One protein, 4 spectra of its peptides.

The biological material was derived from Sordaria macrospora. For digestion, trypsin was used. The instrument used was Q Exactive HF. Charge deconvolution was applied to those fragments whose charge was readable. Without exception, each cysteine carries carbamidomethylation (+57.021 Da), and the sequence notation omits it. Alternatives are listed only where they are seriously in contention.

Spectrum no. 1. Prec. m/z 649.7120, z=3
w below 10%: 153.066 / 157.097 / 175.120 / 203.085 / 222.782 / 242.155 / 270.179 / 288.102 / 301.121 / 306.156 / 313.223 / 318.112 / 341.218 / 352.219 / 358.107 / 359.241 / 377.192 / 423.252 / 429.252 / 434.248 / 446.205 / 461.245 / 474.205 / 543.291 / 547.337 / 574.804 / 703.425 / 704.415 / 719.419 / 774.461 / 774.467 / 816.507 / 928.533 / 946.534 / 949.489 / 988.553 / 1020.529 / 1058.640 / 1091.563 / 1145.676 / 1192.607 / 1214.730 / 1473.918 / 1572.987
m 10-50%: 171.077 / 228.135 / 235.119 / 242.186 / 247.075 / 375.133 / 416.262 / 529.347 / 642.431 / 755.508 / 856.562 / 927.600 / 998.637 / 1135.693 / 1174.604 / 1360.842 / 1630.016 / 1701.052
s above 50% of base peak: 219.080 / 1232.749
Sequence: DMAGVLKPHAATLLIGAIR (0.99)
What each peak is: 157.097 is int GV, 175.120 is y1, 203.085 is int MA, 219.080 is a2, 228.135 is int AGV, 235.119 is int PH, 242.186 is int LK, 247.075 is b2, 306.156 is int PHA, 318.112 is b3, 341.218 is int AGVL, 359.241 is y3, 375.133 is b4, 377.192 is int PHAA, 416.262 is y4, 434.248 is int KPHA, 446.205 is a5, 474.205 is b5, 529.347 is y5, 642.431 is y6, 755.508 is y7, 856.562 is y8, 927.600 is y9, 949.489 is b9, 998.637 is y10, 1020.529 is b10, 1091.563 is b11, 1135.693 is y11, 1174.604 is b12-H2O, 1192.607 is b12, 1214.730 is y12-H2O, 1232.749 is y12, 1360.842 is y13, 1473.918 is y14, 1572.987 is y15, 1630.016 is y16, 1701.052 is y17

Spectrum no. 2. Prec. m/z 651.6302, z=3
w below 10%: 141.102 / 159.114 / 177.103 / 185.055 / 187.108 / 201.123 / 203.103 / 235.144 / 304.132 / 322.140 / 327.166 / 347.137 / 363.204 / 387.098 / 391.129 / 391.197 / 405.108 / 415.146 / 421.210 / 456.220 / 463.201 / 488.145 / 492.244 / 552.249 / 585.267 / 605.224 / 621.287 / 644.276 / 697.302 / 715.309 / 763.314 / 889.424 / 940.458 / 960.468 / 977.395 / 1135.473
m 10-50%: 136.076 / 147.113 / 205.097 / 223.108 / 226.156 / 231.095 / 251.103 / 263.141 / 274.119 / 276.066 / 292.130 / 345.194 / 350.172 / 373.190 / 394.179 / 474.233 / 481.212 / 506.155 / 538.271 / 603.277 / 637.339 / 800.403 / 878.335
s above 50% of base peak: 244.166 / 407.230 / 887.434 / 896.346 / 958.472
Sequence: FGSVTECDVASYVMYPK (0.99)
What each peak is: 136.076 is Imm-Y, 147.113 is y1, 159.114 is int SV-CO, 177.103 is a2, 187.108 is int SV, 201.123 is int VT, 205.097 is b2, 223.108 is int SY-CO, 226.156 is y2-H2O, 235.144 is int YV-CO, 244.166 is y2, 251.103 is int SY, 263.141 is int YV, 274.119 is b3-H2O, 276.066 is int CD, 292.130 is b3, 304.132 is int ASY-H2O, 322.140 is int ASY, 350.172 is int SYV, 363.204 is a4, 373.190 is b4-H2O, 387.098 is int ECD-H2O, 391.129 is int TEC, 391.197 is b4, 394.179 is int YVM, 405.108 is int ECD, 407.230 is y3, 421.210 is int VASY, 474.233 is b5-H2O, 481.212 is int SYVM, 492.244 is b5, 506.155 is int TECD, 538.271 is y4, 603.277 is b6-H2O, 621.287 is b6, 637.339 is y5, 763.314 is b7-H2O, 800.403 is y6, 878.335 is b8-H2O, 887.434 is y7, 896.346 is b8, 940.458 is y8-H2O, 958.472 is y8, 1135.473 is b11-H2O

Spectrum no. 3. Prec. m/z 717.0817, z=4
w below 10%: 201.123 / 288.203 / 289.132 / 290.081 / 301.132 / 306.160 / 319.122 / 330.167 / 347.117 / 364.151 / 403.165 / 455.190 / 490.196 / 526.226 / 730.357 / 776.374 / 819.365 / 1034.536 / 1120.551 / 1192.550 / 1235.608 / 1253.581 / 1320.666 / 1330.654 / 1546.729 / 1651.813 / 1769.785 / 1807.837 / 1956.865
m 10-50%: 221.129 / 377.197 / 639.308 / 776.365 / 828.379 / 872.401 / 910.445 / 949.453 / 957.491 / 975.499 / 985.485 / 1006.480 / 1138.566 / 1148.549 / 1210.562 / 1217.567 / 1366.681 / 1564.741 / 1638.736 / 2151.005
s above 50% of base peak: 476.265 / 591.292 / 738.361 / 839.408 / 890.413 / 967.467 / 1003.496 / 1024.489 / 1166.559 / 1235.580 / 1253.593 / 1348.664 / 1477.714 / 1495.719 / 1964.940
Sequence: ETSHALHNLYSLECWGGATFDVAMR (0.99)
What each peak is: 201.123 is int SL, 289.132 is y2-NH3, 290.081 is int EC, 301.132 is int WGG, 306.160 is y2, 319.122 is int CW-CO, 330.167 is int SLE, 347.117 is int CW, 364.151 is int TFD, 377.197 is y3, 403.165 is int LEC, 455.190 is b4, 476.265 is y4, 490.196 is int SLEC, 526.226 is b5, 591.292 is y5, 639.308 is b6, 738.361 is y6, 776.365 is b7, 828.379 is b14++, 839.408 is y7, 872.401 is b8-H2O, 890.413 is b8, 910.445 is y8, 949.453 is y9-H2O, 967.467 is y9, 975.499 is a9, 985.485 is b9-H2O, 1003.496 is b9, 1006.480 is y10-H2O, 1024.489 is y10, 1138.566 is a10, 1148.549 is b10-H2O, 1166.559 is b10, 1192.550 is y11-H2O, 1210.562 is y11, 1235.580 is b11-H2O, 1253.593 is b11, 1348.664 is b12-H2O, 1366.681 is b12, 1477.714 is b13-H2O, 1495.719 is b13, 1638.736 is b14-NH3

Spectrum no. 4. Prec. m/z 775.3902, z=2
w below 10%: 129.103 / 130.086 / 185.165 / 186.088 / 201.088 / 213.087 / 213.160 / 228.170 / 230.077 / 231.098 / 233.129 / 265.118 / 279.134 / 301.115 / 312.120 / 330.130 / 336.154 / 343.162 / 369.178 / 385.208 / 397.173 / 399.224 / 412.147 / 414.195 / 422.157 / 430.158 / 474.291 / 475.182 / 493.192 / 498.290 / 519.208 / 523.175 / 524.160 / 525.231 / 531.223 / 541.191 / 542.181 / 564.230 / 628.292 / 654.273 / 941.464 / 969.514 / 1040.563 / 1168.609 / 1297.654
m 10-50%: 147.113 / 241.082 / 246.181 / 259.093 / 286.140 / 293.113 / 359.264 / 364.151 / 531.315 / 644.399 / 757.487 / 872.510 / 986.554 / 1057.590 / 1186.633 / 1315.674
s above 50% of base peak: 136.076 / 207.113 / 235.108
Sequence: AYEEANDLLGDIVK (0.99)
What each peak is: 129.103 is y1-H2O, 130.086 is y1-NH3, 136.076 is Imm-Y, 147.113 is y1, 185.165 is int IV-CO, 186.088 is int AN, 201.088 is int EA, 207.113 is a2, 213.160 is int IV, 228.170 is y2-H2O, 230.077 is int ND, 231.098 is int EE-CO, 235.108 is b2, 241.082 is int EE-H2O, 246.181 is y2, 259.093 is int EE, 265.118 is int YE-CO, 286.140 is int LGD, 293.113 is int YE, 301.115 is int AND, 312.120 is int EEA-H2O, 330.130 is int EEA, 336.154 is a3, 343.162 is int NDL, 359.264 is y3, 364.151 is b3, 385.208 is int GDIV, 399.224 is int DLLG, 422.157 is int YEE, 430.158 is int EAND, 474.291 is y4, 475.182 is b4-H2O, 493.192 is b4, 531.315 is y5, 564.230 is b5, 644.399 is y6, 757.487 is y7, 872.510 is y8, 986.554 is y9, 1040.563 is y10-NH3, 1057.590 is y10, 1186.633 is y11, 1297.654 is y12-H2O, 1315.674 is y12

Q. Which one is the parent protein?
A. Pyruvate carboxylase (SMACR_05967, A0A8S8ZUM7).

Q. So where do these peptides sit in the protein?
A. ETSHALHNLYSLECWGGATFDVAMR (566-590), DMAGVLKPHAATLLIGAIR (714-732), AYEEANDLLGDIVK (863-876), FGSVTECDVASYVMYPK (968-984).

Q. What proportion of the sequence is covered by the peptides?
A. Coverage = 75/1153 residues = 7%.